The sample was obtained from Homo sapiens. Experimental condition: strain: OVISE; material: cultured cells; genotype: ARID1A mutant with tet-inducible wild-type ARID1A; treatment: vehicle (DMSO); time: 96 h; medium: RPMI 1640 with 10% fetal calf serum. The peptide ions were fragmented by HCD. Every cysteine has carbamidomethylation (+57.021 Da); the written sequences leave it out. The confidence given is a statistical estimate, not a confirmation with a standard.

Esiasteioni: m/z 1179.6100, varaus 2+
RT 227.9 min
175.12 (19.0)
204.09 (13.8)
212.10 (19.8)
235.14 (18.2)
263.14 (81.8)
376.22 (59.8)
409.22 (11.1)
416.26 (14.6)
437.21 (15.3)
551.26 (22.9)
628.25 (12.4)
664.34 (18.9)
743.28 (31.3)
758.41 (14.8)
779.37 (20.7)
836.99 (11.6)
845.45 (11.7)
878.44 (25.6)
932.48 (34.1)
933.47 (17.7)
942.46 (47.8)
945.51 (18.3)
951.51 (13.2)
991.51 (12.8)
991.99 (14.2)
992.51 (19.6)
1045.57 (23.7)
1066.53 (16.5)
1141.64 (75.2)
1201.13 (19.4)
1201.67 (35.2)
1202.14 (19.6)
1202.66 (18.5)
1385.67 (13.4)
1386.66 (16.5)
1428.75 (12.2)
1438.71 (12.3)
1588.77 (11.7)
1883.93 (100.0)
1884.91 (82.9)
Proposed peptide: VYIVPGSQEEDPVGMLLDQLR
Reliability: high, 90%
Molecular formula: C104H168N26O34S | Intensity explained: 42% | Source protein: Nonsense-mediated mRNA decay factor SMG8 (SMG8, Q8ND04) | Position in protein: 336-356 | Taxon: Homo sapiens | Precursor neutral mass: 2357.205 Da | Order taken from the database: V1-Y2, P5-D11, P12-V13, G14-D18, Q19-L20
Labelled peaks:
- 175.12: y1+
- 235.14: a2+
- 263.14: b2+
- 376.22: b3+
- 416.26: y3+
- 942.46: y17++
- 945.51: y8+
- 991.99: y18++
- 1141.64: y10+
- 1883.93: y17+